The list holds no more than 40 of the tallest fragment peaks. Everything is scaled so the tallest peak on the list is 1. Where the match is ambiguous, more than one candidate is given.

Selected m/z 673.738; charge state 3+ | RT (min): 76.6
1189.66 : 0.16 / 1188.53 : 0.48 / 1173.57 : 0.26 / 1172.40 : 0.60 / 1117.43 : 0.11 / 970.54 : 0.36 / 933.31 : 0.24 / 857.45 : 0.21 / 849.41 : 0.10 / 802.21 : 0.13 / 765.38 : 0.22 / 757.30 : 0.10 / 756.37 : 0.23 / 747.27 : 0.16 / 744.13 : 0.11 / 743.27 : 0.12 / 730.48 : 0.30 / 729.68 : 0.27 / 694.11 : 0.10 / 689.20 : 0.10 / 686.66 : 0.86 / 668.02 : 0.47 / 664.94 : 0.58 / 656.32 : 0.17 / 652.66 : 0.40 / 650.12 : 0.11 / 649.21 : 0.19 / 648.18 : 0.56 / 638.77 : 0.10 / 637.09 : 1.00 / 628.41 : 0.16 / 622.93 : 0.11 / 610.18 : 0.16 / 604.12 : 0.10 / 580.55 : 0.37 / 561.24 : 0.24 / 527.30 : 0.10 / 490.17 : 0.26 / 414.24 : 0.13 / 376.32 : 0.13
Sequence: [+229.1629]-DRLGFEVILVSANK[+229.1629], probability 90%
PTMs: a TMT 6/10/11-plex tag on the N-terminus and a TMT 6/10/11-plex tag on K14 | Elemental formula: C86[13C]8H157N21[15N]2O25 | Calculated monoisotopic mass: 2018.1930 Da | Explained intensity: 47% | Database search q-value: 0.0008 | Protein: SEC14 domain and spectrin repeat-containing protein 1 (Sestd1, Q80UK0) | Location: 118-131 | Protein's organism: Mus musculus | Precursor neutral mass: 2018.192 Da
Interpreted peaks: 376.32 is y1, 490.17 is y2, 561.24 is y3, 648.18 is y4, 747.27 is y5, 580.55 is b8^2, 637.09 is b9^2, 686.66 is b10^2, 729.68 is b11^2, 765.38 is b12^2, 756.37 is b12-H2O^2, 668.02 is parent-H2O^3, 649.21 is y4 isotope

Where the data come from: The sample was sourced from Mus musculus. Enzyme: trypsin. Fragmentation was carried out by CID. Fragment m/z values are accurate only to about 0.5.